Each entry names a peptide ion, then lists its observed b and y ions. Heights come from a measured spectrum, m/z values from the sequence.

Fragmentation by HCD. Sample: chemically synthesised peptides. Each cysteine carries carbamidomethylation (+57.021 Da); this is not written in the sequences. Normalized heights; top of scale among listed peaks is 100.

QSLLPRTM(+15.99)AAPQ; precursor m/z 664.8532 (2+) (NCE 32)
(147.08,18) (y1)
(216.10,8) (b2)
(244.13,100) (y2)
(315.17,3) (y3)
(329.18,11) (b3)
(442.27,1) (b4)
(887.44,20) (y8)
(1000.52,4) (y9)
(1014.54,3) (b9)
(1085.58,23) (b10)
(1113.61,3) (y10)

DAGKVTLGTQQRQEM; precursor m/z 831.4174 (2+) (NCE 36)
(150.06,4) (y1)
(187.07,15) (b2)
(244.09,8) (b3)
(372.19,27) (b4)
(471.26,55) (b5)
(563.26,11) (y4)
(572.30,16) (b6)
(685.39,10) (b7)
(691.32,9) (y5)
(709.87,6) (y12++)
(738.39,4) (y13++)
(756.89,4) (b14++)
(773.90,4) (y14++)
(819.38,11) (y6)
(920.43,14) (y7)
(977.45,96) (y8)
(1090.53,43) (y9)
(1191.58,100) (y10)
(1290.65,54) (y11)

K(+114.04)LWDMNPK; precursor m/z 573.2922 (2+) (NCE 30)
(147.11,6) (y1)
(244.17,30) (y2)
(356.23,19) (b2)
(358.21,7) (y3)
(489.25,21) (y4)
(542.31,9) (b3)
(604.28,21) (y5)
(657.34,5) (b4)
(788.38,4) (b5)
(790.36,100) (y6)
(902.42,8) (b6)
(903.44,31) (y7)

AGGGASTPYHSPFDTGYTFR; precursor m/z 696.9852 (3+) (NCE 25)
(129.07,20) (b2)
(175.12,2) (y1)
(186.09,14) (b3)
(243.11,31) (b4)
(314.15,34) (b5)
(322.19,2) (y2)
(372.69,2) (y6++)
(401.18,5) (b6)
(423.24,6) (y3)
(430.20,1) (y7++)
(493.72,3) (b11++)
(502.23,5) (b7)
(552.26,14) (y9++)
(586.30,5) (y4)
(595.78,4) (y10++)
(643.32,18) (y5)
(664.31,17) (y11++)
(673.29,14) (b14++)
(723.82,2) (b15++)
(744.37,23) (y6)
(745.84,3) (y12++)
(794.36,95) (y13++)
(844.89,48) (y14++)
(859.39,16) (y7)
(888.40,100) (y15++)
(899.40,2) (b10)
(923.92,28) (y16++)
(952.43,21) (y17++)
(980.94,33) (y18++)
(986.43,4) (b11)
(1006.46,5) (y8)
(1009.46,25) (y19++)
(1103.52,28) (y9)
(1190.55,15) (y10)
(1327.61,3) (y11)
(1587.72,1) (y13)

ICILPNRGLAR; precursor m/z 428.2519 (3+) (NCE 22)
(274.12,18) (b2)
(387.21,4) (b3)
(392.23,14) (y7++)
(448.77,21) (y8++)
(505.32,100) (y9++)
(585.33,64) (y10++)